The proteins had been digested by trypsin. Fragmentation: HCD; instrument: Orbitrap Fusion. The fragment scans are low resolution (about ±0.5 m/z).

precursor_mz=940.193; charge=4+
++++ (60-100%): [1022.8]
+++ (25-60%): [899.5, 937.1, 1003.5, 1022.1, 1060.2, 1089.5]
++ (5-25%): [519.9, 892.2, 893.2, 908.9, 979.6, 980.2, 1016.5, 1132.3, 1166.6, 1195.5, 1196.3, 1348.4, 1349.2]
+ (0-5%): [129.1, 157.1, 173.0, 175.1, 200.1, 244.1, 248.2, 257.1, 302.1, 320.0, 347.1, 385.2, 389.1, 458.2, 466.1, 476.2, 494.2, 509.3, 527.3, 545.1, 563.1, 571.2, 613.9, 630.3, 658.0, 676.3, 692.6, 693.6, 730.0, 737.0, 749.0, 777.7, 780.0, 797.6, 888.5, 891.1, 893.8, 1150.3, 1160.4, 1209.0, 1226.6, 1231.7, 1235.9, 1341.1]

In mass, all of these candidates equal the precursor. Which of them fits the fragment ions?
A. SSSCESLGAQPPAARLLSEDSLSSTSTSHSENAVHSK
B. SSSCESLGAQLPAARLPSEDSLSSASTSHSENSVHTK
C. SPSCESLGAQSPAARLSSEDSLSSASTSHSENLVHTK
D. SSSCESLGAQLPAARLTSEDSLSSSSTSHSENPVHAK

Answer: B

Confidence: 99%
Fragment assignments:
y1-H2O+	129.1
b2-H2O+	157.1
b2+	175.1
b3-H2O+	244.1
y2+	248.2
b4-H2O+	347.1
y3+	385.2
b5-H2O+	476.2
b5+	494.2
y9++	519.9
y5+	571.2
y11++	613.9
b7-H2O+	676.3
y15++	780.0
y26-H2O+++	893.2
y26+++	899.5
y27+++	937.1
y28+++	979.6
y29+++	1003.5
y30-H2O+++ or y30-NH3+++	1016.5
y30+++	1022.1
y31+++	1060.2
y33+++	1132.3
y34+++	1166.6
y35+++	1195.5
y11+	1226.6
b13+	1231.7
y26++	1348.4